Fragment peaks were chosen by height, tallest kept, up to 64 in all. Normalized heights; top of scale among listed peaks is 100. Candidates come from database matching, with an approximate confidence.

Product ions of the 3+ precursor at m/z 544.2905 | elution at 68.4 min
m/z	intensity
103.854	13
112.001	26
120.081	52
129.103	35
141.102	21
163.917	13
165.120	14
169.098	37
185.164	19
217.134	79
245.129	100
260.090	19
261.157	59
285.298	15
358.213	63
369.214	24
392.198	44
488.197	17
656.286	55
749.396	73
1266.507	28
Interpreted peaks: 261.157 y2 +NK, 392.198 y3 +M, 749.396 y6 +PFI, 260.090 b3 +SGD, 488.197 b5 +LD, 656.286 b7 +PA, 129.103 y1-H2O, 358.213 internal LPF, 120.081 imm F
First choice: SGDLDPAILPFIMNK (good)
Modifications: none | Formula: C74H119N17O22S | Calculated mass: 1629.8436 Da | Intensity explained: 52% | Backbone bonds with an ion: 6 of 14 | Precursor neutral mass: 1629.850 Da | Stretches of unproven order: S1-D3, L4-D5, P6-A7, P10-I12, N14-K15

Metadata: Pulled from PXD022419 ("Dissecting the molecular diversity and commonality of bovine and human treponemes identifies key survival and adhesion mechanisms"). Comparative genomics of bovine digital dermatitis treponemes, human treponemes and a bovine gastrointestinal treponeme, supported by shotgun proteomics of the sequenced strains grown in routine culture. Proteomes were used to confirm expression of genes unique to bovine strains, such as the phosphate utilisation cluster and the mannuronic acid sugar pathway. The sample: organism: Treponema pedis; material: cell pellet. Proteins were subjected to digestion with trypsin. Instrument | Q Exactive.